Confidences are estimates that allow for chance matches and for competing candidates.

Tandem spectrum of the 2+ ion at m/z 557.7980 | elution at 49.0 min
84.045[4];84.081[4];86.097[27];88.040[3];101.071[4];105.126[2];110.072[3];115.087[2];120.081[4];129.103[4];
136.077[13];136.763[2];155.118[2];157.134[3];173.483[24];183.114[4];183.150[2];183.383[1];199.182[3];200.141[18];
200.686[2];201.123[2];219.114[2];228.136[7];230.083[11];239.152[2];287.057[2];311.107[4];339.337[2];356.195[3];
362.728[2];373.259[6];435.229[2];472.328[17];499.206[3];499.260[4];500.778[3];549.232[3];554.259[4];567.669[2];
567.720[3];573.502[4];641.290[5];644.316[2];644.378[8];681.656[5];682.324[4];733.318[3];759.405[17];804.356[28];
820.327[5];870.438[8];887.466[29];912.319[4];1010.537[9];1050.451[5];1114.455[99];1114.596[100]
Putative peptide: NLQDGDVRVV [99%]
Bond coverage: 7 of 9
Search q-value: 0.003
Protein: Collagen alpha-1(XVI) chain (COL16A1, Q07092)
Residues: 640-649
Species: Homo sapiens
Measured neutral mass: 1113.581 Da
Stretches of unproven order: G5-D6, R8-V9
Interpreted peaks: 1114.596 (precursor); 887.466 (y8); 86.097 (immonium L/I); 200.141 (a2); 759.405 (y7); 472.328 (y4); 870.438 (y8-NH3); 644.378 (y6); 228.136 (b2); 373.259 (y3); 84.045 (immonium Q-NH3); 499.260 (b9^2); 101.071 (immonium Q); 88.040 (immonium D); 356.195 (b3); 500.778 (y9^2); 435.229 (y8-H2O^2)

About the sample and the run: Sample: Homo sapiens. The sample: run type: fraction series; strain: SK-N-MC expressing HLA-A*02:01; material: cells; health: Ewing sarcoma; treatment: untreated; extract: HLA class I peptides (bb7.2 immunoprecipitation); fraction: 5. Prep note: protease digestion skipped. Instrument used: Orbitrap Fusion.